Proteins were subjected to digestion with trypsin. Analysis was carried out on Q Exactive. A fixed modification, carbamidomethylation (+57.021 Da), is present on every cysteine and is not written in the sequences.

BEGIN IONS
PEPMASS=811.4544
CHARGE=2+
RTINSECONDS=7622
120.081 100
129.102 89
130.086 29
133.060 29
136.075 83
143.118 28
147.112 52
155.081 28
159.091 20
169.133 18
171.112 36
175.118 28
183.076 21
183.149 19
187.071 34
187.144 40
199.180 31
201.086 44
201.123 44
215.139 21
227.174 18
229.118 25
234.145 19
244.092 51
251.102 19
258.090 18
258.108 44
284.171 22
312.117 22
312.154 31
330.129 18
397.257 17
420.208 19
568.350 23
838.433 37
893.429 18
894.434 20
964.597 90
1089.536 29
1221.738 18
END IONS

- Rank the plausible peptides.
  #1 EAEASGLPIMLIIHK, probability 99%

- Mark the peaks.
  147.11 = y1 | 284.17 = y2 | 397.26 = y3 | 964.60 = y8 | 1221.74 = y11 | 201.09 = b2 | 330.13 = b3 | 129.10 = y1-H2O | 130.09 = y1-NH3 | 183.08 = b2-H2O | 312.12 = b3-H2O | 568.35 = internal PIMLI